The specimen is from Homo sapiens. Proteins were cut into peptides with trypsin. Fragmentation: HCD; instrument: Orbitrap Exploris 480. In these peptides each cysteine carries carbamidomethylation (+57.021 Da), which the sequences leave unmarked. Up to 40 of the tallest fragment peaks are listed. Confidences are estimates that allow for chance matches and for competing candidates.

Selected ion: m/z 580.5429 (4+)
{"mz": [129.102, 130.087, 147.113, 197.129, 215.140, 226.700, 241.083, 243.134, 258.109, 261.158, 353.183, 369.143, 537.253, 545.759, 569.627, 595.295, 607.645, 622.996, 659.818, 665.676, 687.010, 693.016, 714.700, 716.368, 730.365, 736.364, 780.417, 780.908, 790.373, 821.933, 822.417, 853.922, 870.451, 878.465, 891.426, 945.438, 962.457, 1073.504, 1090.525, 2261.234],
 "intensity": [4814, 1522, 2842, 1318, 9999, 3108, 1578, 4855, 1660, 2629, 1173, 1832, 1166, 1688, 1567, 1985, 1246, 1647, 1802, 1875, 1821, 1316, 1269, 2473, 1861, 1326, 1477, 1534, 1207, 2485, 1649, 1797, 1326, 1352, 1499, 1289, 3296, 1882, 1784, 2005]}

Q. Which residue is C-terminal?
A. Lysine (K).

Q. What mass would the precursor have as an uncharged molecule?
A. The neutral mass is 2318.142 Da, from (m/z − 1.00728) × 4.

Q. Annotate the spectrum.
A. 129.10 y(1)-H2O, 130.09 y(1)-NH3, 147.11 y(1), 215.14 a(2), 243.13 b(2), 258.11 internal EQ, 261.16 y(2), 537.25 y(9)-NH3++, 545.76 y(9)++, 569.63 y(14)+++, 595.30 y(10)++, 659.82 y(11)++, 687.01 b(17)+++, 693.02 y(17)+++, 716.37 y(12)++, 780.42 y(13)++, 790.37 y(6), 821.93 y(14)-CH4SO++, 853.92 y(14)++, 870.45 b(7)-H2O, 891.43 y(7), 945.44 y(8)-NH3, 962.46 y(8), 1073.50 y(9)-NH3, 1090.53 y(9)

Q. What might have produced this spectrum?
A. LEEQLM(+15.99)KLEVQATDREENK (very high, 99%)

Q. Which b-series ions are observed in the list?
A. b2 and b17.

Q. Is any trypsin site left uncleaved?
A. 2; cleavage was missed after K7 and R15.

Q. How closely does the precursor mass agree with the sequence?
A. Calculated m/z 580.5429 implies an error of 0.0 ppm.